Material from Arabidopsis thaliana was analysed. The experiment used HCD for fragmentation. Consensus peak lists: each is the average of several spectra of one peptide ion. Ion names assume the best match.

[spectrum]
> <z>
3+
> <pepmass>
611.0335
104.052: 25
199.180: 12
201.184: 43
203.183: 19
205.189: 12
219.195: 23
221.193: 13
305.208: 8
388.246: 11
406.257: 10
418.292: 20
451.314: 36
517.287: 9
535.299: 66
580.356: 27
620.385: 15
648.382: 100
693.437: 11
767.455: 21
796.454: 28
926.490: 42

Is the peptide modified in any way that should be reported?
The answer is yes: an iTRAQ 8-plex tag on the N-terminus and an iTRAQ 8-plex tag on K10.

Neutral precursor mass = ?
Mass (neutral) 1830.079 Da, computed as (m/z − 1.00728) × 3.

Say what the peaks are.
{"y1 +K[iTRAQ8plex]": 451.31, "y2 +E": 580.36, "y3 +I": 693.44, "b1 +[iTRAQ8plex]-T": 406.26, "b2 +E": 535.30, "b3 +L": 648.38, "b5 +FM": 926.49, "b2-H2O": 517.29, "a3": 620.39, "imm M": 104.05, "cleaved tag": 305.21}

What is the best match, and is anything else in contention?
[iTRAQ8plex]-TELFMVLIEK[iTRAQ8plex]
Estimated confidence: 99%
Could also be: -

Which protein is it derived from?
CBBY-like protein (CBBY, Q94K71), residues 162 to 171.

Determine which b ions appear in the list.
b1, b2, b3 and b5.

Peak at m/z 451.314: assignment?
At m/z 451.314 the ion is y1, which denotes the last residue (K), charge 1+.